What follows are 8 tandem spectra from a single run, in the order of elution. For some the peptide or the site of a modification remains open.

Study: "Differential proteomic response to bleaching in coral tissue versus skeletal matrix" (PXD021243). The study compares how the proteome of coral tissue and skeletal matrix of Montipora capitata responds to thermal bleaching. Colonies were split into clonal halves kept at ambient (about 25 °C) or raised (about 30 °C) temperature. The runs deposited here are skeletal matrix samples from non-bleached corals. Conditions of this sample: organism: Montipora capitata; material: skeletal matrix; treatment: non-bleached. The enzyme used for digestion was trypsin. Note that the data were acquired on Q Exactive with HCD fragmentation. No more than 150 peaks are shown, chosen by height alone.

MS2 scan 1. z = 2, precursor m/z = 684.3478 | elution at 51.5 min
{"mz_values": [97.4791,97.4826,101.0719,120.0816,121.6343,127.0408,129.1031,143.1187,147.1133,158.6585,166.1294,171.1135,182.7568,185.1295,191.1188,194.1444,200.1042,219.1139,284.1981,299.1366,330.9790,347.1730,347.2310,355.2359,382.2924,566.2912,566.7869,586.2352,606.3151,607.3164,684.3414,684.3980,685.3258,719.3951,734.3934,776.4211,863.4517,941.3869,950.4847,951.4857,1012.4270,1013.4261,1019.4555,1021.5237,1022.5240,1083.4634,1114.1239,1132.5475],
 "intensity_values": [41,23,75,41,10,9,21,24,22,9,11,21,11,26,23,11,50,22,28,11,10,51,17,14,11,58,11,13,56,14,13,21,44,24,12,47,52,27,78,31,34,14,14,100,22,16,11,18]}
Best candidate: FAQASSGIGSDSLK (confidence 99%)
Modifications: none; Formula: C58H94N16O22; Share of listed intensity explained: 66%; Order taken from the database: F1-A2, G9-D11, S12-L13
Peaks accounted for: 101.0719 [imm Q], 120.0816 [imm F], 129.1031 [y1-18], 143.1187 [int GI-28], 147.1133 [y1], 171.1135 [int GI], 191.1188 [a2], 200.1042 [int AQ], 219.1139 [b2], 347.1730 [b3], 347.2310 [y3], 566.2912 [y12-18^2], 606.3151 [y6], 607.3164 [y6 M+1], 719.3951 [y7], 776.4211 [y8], 863.4517 [y9], 950.4847 [y10], 951.4857 [y10 M+1], 1021.5237 [y11], 1022.5240 [y11 M+1], 1132.5475 [y12-17]

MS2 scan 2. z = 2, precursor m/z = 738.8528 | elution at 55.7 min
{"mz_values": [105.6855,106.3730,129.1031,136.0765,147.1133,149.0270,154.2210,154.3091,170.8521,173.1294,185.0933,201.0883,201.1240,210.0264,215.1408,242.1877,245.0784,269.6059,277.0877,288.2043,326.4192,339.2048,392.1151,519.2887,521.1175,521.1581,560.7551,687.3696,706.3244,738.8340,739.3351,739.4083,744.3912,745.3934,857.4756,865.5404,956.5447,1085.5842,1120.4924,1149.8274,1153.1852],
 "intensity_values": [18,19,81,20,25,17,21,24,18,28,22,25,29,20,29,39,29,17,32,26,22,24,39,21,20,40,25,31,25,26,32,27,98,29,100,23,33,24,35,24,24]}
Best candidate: DEM[Oxidation]EVIGPAVDGTK (confidence 99%)
Modifications: oxidation on M3; Formula: C61H101N15O25S; Share of listed intensity explained: 44%; Order taken from the database: D1-E2, P8-T13
Peaks accounted for: 129.1031 [y1-18], 147.1133 [y1], 245.0784 [b2], 339.2048 [int IGPA], 392.1151 [b3], 521.1581 [b4], 687.3696 [y7], 744.3912 [y8], 745.3934 [y8 M+1], 857.4756 [y9], 956.5447 [y10], 1085.5842 [y11]

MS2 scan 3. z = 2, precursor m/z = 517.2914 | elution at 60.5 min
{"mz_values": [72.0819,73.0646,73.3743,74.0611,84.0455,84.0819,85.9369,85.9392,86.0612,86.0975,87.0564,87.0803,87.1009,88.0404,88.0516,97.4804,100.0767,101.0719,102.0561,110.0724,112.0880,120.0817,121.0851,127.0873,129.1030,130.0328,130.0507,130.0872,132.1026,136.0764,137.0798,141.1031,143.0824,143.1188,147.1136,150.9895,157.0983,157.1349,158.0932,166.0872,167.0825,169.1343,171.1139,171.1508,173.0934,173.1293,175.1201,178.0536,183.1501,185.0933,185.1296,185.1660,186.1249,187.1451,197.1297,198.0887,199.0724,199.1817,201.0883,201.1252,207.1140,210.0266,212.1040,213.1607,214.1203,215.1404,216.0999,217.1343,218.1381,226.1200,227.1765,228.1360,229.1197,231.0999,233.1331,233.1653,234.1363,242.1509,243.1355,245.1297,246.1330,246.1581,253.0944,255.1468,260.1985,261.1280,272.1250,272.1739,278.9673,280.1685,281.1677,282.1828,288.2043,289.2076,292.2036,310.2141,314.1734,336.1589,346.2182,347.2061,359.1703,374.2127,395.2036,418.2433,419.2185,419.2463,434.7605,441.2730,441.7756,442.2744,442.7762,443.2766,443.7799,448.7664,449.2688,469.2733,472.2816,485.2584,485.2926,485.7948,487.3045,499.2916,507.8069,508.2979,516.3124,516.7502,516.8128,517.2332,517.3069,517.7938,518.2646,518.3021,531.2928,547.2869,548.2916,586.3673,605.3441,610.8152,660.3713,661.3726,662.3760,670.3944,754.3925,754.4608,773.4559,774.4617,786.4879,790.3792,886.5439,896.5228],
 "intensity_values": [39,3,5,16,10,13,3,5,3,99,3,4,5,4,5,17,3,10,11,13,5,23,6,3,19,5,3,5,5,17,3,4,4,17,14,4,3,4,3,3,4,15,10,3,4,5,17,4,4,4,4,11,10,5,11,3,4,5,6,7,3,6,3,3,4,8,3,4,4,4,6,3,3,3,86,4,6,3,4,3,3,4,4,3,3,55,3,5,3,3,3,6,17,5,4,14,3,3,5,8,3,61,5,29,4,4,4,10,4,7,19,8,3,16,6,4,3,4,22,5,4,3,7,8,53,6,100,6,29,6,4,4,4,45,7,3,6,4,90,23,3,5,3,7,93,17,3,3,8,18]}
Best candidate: M[Oxidation]LLLEATAR (confidence 99%)
Modifications: oxidation on M1; Formula: C44H80N12O14S; Share of listed intensity explained: 48%; Order taken from the database: none
Peaks accounted for: 74.0611 [imm T], 84.0455 [imm E-18], 86.0975 [imm L/I], 87.1009 [imm L/I M+1], 102.0561 [imm E], 112.0880 [imm R-17], 158.0932 [y1-17], 173.0934 [int AT], 175.1201 [y1], 197.1297 [b2-64], 199.1817 [int LL-28], 201.0883 [int EA], 215.1404 [int LE-28], 227.1765 [int LL], 233.1331 [a2], 234.1363 [a2 M+1], 243.1355 [int LE], 246.1581 [y2], 261.1280 [b2], 310.2141 [b3-64], 314.1734 [int LEA], 346.2182 [a3], 347.2061 [y3], 374.2127 [b3], 418.2433 [y4], 419.2463 [y4 M+1], 485.2926 [prec-64^2], 485.7948 [prec-64^2 M+1], 547.2869 [y5], 548.2916 [y5 M+1], 660.3713 [y6], 661.3726 [y6 M+1], 662.3760 [y6 M+2], 773.4559 [y7], 774.4617 [y7 M+1], 886.5439 [y8]

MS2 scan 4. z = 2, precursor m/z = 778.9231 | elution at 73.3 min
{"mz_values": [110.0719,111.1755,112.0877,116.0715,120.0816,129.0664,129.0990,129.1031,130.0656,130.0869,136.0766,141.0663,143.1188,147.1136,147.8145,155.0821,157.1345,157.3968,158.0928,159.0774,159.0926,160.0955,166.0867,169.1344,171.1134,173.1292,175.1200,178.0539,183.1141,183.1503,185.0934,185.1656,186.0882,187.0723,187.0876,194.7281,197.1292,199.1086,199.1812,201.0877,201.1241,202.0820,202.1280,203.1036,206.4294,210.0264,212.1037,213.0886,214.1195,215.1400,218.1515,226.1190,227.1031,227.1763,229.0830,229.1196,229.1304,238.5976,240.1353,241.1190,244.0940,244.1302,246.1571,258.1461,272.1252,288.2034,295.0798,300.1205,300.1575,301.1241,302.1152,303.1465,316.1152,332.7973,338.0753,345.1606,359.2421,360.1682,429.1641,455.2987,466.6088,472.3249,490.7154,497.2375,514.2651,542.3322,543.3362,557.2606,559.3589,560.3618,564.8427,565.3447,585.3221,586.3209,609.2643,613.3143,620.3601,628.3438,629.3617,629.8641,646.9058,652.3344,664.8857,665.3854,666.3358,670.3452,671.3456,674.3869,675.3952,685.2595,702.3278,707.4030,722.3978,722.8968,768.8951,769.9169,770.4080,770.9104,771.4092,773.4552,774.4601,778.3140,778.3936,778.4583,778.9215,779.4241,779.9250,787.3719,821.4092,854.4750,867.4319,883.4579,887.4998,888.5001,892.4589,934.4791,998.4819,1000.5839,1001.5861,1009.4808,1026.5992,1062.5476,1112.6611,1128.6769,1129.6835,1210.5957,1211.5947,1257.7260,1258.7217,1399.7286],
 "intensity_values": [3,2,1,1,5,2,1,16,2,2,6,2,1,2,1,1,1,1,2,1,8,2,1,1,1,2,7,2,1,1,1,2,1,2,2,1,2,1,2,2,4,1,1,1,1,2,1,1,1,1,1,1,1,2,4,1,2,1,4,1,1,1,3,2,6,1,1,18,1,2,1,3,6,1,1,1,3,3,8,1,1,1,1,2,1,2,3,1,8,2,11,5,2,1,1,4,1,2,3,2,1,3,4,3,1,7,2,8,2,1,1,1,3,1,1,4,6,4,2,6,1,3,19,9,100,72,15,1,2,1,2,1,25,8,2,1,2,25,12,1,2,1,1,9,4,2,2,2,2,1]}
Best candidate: [Acetyl]-ADAEKLNVDSIIAR (confidence 99%)
Modifications: acetylation on the N-terminus; Formula: C66H113N19O24; Share of listed intensity explained: 71%; Order taken from the database: none
Peaks accounted for: 112.0877 [imm R-17], 158.0928 [y1-17], 159.0774 [int DA-28], 173.1292 [int SI-28], 175.1200 [y1], 183.1141 [int SI-18], 187.0723 [int DA], 199.1812 [int II-28], 201.0877 [a2], 201.1241 [int SI], 202.1280 [int SI M+1], 214.1195 [int NV], 227.1763 [int II], 229.0830 [b2], 229.1304 [y2-17], 240.1353 [int EK-18], 246.1571 [y2], 258.1461 [int EK], 272.1252 [a3], 300.1205 [b3], 301.1241 [b3 M+1], 316.1152 [int DAE], 359.2421 [y3], 429.1641 [b4], 455.2987 [y4-17], 472.3249 [y4], 542.3322 [y5-17], 557.2606 [b5], 559.3589 [y5], 560.3618 [y5 M+1], 564.8427 [y10^2], 565.3447 [y10^2 M+1], 620.3601 [y11-18^2], 629.3617 [y11^2], 629.8641 [y11^2 M+1], 652.3344 [b6-18], 664.8857 [y12^2], 665.3854 [y12^2 M+1], 670.3452 [b6], 671.3456 [b6 M+1], 674.3869 [y6], 675.3952 [y6 M+1], 722.3978 [y13^2], 722.8968 [y13^2 M+1], 769.9169 [prec-18^2], 770.4080 [prec-17^2], 770.9104 [prec-17^2 M+1], 771.4092 [prec-17^2 M+2], 773.4552 [y7], 774.4601 [y7 M+1], 778.9215 [prec^2], 779.4241 [prec^2 M+1], 779.9250 [prec^2 M+2], 883.4579 [b8], 887.4998 [y8], 888.5001 [y8 M+1], 998.4819 [b9], 1000.5839 [y9], 1001.5861 [y9 M+1], 1128.6769 [y10], 1129.6835 [y10 M+1], 1257.7260 [y11], 1258.7217 [y11 M+1]

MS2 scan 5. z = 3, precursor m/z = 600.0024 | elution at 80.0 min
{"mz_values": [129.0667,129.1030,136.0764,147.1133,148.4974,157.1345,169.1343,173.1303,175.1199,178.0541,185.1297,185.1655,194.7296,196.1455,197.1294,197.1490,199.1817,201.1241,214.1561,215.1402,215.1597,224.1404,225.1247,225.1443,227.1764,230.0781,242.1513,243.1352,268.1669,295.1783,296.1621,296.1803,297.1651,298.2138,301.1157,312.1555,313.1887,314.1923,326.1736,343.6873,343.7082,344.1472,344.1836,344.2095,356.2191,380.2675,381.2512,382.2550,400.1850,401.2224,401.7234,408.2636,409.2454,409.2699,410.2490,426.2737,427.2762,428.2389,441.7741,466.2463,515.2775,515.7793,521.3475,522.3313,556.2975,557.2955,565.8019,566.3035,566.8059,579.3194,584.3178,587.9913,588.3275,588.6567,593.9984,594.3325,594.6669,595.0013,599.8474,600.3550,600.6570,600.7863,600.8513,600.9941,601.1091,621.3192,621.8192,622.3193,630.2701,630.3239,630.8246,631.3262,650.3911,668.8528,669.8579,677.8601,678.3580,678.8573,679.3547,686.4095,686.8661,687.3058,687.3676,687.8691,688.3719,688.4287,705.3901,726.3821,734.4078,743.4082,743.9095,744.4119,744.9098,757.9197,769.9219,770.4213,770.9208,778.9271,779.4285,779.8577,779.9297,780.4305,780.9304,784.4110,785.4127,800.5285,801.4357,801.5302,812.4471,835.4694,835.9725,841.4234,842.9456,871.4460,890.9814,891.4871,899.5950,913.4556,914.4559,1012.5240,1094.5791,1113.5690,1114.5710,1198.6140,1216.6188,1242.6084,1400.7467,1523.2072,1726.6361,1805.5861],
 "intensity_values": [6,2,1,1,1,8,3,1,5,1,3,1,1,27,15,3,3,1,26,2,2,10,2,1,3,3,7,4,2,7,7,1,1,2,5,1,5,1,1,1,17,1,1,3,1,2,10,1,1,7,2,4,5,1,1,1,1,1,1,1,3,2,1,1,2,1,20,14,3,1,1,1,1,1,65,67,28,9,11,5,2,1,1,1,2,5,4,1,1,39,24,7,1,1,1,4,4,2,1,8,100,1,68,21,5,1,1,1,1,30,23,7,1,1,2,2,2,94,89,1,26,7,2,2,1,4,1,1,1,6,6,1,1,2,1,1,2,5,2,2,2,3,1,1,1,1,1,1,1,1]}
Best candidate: QIAILETVEDIQNRR (confidence 99%)
Modifications: none; Formula: C76H132N24O26; Share of listed intensity explained: 87%; Order taken from the database: V8-E9, I11-R14
Peaks accounted for: 157.1345 [int IA-28], 173.1303 [int TV-28], 175.1199 [y1], 185.1297 [int IA], 199.1817 [int IL-28], 201.1241 [int TV], 214.1561 [a2], 215.1402 [int LE-28], 215.1597 [a2 M+1], 224.1404 [b2-18], 225.1247 [b2-17], 225.1443 [b2-18 M+1], 227.1764 [int IL], 242.1513 [b2], 243.1352 [int LE], 295.1783 [b3-18], 296.1621 [b3-17], 296.1803 [b3-18 M+1], 297.1651 [b3-17 M+1], 298.2138 [int IAI], 313.1887 [b3], 314.1923 [b3 M+1], 326.1736 [int LET-18], 343.7082 [y5^2], 344.1472 [int VED], 344.1836 [int LET], 344.2095 [y5^2 M+1], 356.2191 [int ILE], 401.2224 [y6^2], 401.7234 [y6^2 M+1], 408.2636 [b4-18], 409.2454 [b4-17], 409.2699 [b4-18 M+1], 410.2490 [b4-17 M+1], 426.2737 [b4], 428.2389 [y3-17], 515.2775 [y8^2], 515.7793 [y8^2 M+1], 521.3475 [b5-18], 522.3313 [b5-17], 556.2975 [y4-17], 557.2955 [y4-17 M+1], 565.8019 [y9^2], 566.3035 [y9^2 M+1], 566.8059 [y9^2 M+2], 593.9984 [prec-18^3], 594.3325 [prec-18^3 M+1], 594.6669 [prec-18^3 M+2], 595.0013 [prec-18^3 M+3], 621.3192 [y10-18^2], 621.8192 [y10-18^2 M+1], 622.3193 [y10-18^2 M+2], 630.3239 [y10^2], 630.8246 [y10^2 M+1], 631.3262 [y10^2 M+2], 650.3911 [b6-18], 677.8601 [y11-18^2], 678.3580 [y11-18^2 M+1], 678.8573 [y11-18^2 M+2], 679.3547 [y11-18^2 M+3], 686.4095 [y5], 686.8661 [y11^2], 687.3676 [y11^2 M+1], 687.8691 [y11^2 M+2], 688.3719 [y11^2 M+3], 734.4078 [y12-18^2], 743.4082 [y12^2], 743.9095 [y12^2 M+1], 744.4119 [y12^2 M+2], 744.9098 [y12^2 M+3], 769.9219 [y13-18^2], 770.4213 [y13-17^2], 770.9208 [y13-17^2 M+1], 778.9271 [y13^2], 779.4285 [y13^2 M+1], 779.9297 [y13^2 M+2], 780.4305 [y13^2 M+3], 784.4110 [y6-17], 785.4127 [y6-17 M+1], 801.4357 [y6], 812.4471 [b14^2], 835.4694 [y14^2], 835.9725 [y14^2 M+1], 913.4556 [y7-17], 914.4559 [y7-17 M+1], 1012.5240 [y8-17], 1094.5791 [b10-18], 1113.5690 [y9-17], 1114.5710 [y9-17 M+1], 1242.6084 [y10-17]

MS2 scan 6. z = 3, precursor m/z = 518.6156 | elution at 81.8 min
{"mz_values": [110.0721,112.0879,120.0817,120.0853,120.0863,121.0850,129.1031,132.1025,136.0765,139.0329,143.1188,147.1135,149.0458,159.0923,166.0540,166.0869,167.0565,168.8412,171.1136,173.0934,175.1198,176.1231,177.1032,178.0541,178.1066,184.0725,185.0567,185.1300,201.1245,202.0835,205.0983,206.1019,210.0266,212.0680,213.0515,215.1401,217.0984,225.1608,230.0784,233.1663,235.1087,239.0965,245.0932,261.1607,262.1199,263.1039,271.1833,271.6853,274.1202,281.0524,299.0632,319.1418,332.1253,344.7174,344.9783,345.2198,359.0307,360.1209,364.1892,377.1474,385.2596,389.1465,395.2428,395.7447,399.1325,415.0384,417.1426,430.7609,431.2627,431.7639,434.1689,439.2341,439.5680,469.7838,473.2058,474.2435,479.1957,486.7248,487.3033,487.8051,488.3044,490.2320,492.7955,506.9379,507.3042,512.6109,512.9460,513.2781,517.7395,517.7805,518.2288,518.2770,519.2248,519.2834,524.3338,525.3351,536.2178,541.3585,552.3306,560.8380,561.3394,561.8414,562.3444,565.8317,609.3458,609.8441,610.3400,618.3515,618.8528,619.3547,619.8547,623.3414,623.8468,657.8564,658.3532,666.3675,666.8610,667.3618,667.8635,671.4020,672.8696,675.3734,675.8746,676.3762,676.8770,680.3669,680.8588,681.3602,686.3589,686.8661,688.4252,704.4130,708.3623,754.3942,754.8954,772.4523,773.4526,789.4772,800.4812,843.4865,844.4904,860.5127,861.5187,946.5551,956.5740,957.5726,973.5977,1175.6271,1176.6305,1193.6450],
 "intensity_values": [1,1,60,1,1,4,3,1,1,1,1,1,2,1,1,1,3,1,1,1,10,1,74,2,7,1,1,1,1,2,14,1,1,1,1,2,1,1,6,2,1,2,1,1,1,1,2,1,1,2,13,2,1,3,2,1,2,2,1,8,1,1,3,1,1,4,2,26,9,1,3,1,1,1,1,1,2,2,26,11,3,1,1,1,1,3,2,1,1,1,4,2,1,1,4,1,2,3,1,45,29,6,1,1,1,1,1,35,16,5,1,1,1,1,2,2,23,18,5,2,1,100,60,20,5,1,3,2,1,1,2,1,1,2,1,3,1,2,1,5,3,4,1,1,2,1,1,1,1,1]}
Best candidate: GFNDFIATFPLRR (confidence 99%)
Modifications: none; Formula: C73H108N20O18; Share of listed intensity explained: 86%; Order taken from the database: G1-F2, P10-R12
Peaks accounted for: 112.0879 [imm R-17], 120.0817 [imm F], 121.0850 [imm F M+1], 173.0934 [int AT], 175.1198 [y1], 176.1231 [y1 M+1], 177.1032 [a2], 178.1066 [a2 M+1], 185.1300 [int IA], 202.0835 [int ND-28], 205.0983 [b2], 206.1019 [b2 M+1], 230.0784 [int ND], 233.1663 [int FI-28], 235.1087 [int DF-28], 261.1607 [int FI], 262.1199 [int FN], 263.1039 [int DF], 271.1833 [y4^2], 271.6853 [y4^2 M+1], 319.1418 [b3], 344.7174 [y5^2], 345.2198 [y5^2 M+1], 377.1474 [int FND], 395.2428 [y6^2], 395.7447 [y6^2 M+1], 417.1426 [b4-17], 430.7609 [y7^2], 431.2627 [y7^2 M+1], 431.7639 [y7^2 M+2], 434.1689 [b4], 487.3033 [y8^2], 487.8051 [y8^2 M+1], 488.3044 [y8^2 M+2], 490.2320 [int NDFI], 512.6109 [prec-18^3], 512.9460 [prec-18^3 M+1], 513.2781 [prec-18^3 M+2], 524.3338 [y4-17], 525.3351 [y4-17 M+1], 541.3585 [y4], 560.8380 [y9^2], 561.3394 [y9^2 M+1], 561.8414 [y9^2 M+2], 562.3444 [y9^2 M+3], 609.3458 [y10-18^2], 609.8441 [y10-17^2], 610.3400 [y10-17^2 M+1], 618.3515 [y10^2], 618.8528 [y10^2 M+1], 619.3547 [y10^2 M+2], 619.8547 [y10^2 M+3], 666.3675 [y11-18^2], 666.8610 [y11-17^2], 667.3618 [y11-17^2 M+1], 667.8635 [y11-17^2 M+2], 671.4020 [y5-17], 675.3734 [y11^2], 675.8746 [y11^2 M+1], 676.3762 [y11^2 M+2], 676.8770 [y11^2 M+3], 688.4252 [y5], 772.4523 [y6-17], 773.4526 [y6-17 M+1], 789.4772 [y6], 843.4865 [y7-17], 844.4904 [y7-17 M+1], 860.5127 [y7], 861.5187 [y7 M+1], 956.5740 [y8-17], 957.5726 [y8-17 M+1], 973.5977 [y8]

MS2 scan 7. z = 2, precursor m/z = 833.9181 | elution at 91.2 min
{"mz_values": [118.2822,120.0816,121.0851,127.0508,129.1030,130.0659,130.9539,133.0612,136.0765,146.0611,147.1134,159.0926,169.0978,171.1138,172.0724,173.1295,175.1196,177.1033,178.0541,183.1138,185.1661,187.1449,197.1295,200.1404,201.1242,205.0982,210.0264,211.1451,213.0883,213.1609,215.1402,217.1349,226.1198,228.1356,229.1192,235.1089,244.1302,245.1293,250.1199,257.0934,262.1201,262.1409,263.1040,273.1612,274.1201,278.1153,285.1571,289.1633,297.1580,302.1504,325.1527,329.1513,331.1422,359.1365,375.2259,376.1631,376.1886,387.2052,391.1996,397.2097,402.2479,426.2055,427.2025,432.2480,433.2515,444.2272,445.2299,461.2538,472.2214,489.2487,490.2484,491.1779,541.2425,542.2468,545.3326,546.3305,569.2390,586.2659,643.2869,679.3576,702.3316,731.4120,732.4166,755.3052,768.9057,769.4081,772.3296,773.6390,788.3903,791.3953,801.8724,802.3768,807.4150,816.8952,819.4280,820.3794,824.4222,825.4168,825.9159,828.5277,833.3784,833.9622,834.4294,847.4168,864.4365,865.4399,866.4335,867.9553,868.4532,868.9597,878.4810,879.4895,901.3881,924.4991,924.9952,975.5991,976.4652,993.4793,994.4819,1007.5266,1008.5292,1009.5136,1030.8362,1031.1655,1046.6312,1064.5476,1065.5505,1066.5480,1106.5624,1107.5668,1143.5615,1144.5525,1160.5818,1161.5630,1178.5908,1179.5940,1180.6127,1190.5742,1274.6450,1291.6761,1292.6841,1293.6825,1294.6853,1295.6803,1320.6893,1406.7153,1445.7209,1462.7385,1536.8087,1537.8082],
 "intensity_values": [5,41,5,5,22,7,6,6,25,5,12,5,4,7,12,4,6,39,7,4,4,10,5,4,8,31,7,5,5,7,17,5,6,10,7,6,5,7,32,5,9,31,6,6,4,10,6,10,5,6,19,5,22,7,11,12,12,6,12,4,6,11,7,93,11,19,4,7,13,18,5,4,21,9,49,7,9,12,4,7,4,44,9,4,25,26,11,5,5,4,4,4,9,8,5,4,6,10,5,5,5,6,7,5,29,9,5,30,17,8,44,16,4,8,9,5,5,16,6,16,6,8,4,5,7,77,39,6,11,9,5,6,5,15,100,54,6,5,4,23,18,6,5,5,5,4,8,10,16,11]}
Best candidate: GFGNLNGEFWLGLDK (confidence 50%); alternatively GFGNLNGEFWIGLDK (confidence 50%)
These differ only by I and L, which have the same mass.
Peaks accounted for for the first candidate: 120.0816 [imm F], 121.0851 [imm F M+1], 129.1030 [y1-18], 147.1134 [y1], 159.0926 [imm W], 171.1138 [int LG], 172.0724 [int GN], 177.1033 [a2], 200.1404 [int NL-28], 201.1242 [int LD-28], 205.0982 [b2], 228.1356 [int NL], 229.1192 [int LD], 244.1302 [y2-18], 262.1201 [b3], 262.1409 [y2], 285.1571 [int GNL], 359.1365 [b4-17], 375.2259 [y3], 376.1631 [b4], 432.2480 [y4], 433.2515 [y4 M+1], 461.2538 [a5], 472.2214 [b5-17], 489.2487 [b5], 490.2484 [b5 M+1], 545.3326 [y5], 586.2659 [b6-17], 643.2869 [b7-17], 731.4120 [y6], 732.4166 [y6 M+1], 772.3296 [b8-17], 878.4810 [y7], 879.4895 [y7 M+1], 1007.5266 [y8], 1008.5292 [y8 M+1], 1064.5476 [y9], 1065.5505 [y9 M+1], 1066.5480 [y9 M+2], 1160.5818 [y10-18], 1161.5630 [y10-17], 1178.5908 [y10], 1179.5940 [y10 M+1], 1274.6450 [y11-17], 1291.6761 [y11], 1292.6841 [y11 M+1], 1293.6825 [y11 M+2], 1294.6853 [y11 M+3], 1445.7209 [y13-17], 1462.7385 [y13]

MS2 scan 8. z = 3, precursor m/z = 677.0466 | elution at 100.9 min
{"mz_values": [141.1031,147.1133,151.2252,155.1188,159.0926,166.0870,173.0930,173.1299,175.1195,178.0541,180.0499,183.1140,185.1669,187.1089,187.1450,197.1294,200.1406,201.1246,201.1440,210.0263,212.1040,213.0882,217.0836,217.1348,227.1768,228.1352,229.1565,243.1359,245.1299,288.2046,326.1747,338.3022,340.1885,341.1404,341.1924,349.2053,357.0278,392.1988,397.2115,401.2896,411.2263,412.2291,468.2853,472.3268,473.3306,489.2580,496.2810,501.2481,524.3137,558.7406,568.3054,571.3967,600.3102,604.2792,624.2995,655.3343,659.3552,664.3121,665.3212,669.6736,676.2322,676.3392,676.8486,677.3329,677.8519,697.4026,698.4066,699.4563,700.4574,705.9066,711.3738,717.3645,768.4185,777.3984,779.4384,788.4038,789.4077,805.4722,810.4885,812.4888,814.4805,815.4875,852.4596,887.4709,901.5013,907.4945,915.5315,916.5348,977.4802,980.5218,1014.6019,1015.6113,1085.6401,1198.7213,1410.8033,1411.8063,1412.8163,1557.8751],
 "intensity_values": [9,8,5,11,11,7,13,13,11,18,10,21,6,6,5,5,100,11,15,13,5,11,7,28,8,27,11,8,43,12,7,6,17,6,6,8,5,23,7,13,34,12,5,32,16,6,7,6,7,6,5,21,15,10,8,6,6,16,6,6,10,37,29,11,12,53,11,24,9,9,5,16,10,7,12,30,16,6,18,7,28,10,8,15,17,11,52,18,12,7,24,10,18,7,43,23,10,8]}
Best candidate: NIPFFPDLAVTDQVALLR (confidence 99%)
Modifications: none; Formula: C95H149N23O26; Share of listed intensity explained: 44%; Order taken from the database: N1-I2, P3-F4, P6-D7
Peaks accounted for: 175.1195 [y1], 200.1406 [a2], 201.1440 [a2 M+1], 228.1352 [b2], 288.2046 [y2], 326.1747 [int PDL], 392.1988 [int PFF], 397.2115 [int PDLA], 401.2896 [y3], 472.3268 [y4], 473.3306 [y4 M+1], 496.2810 [int PDLAV], 571.3967 [y5], 604.2792 [int PFFPD], 699.4563 [y6], 700.4574 [y6 M+1], 705.9066 [y13^2], 717.3645 [int PFFPDL], 779.4384 [y14^2], 814.4805 [y7], 815.4875 [y7 M+1], 901.5013 [y16^2], 915.5315 [y8], 916.5348 [y8 M+1], 1014.6019 [y9], 1015.6113 [y9 M+1], 1085.6401 [y10], 1198.7213 [y11], 1410.8033 [y13], 1411.8063 [y13 M+1], 1412.8163 [y13 M+2], 1557.8751 [y14]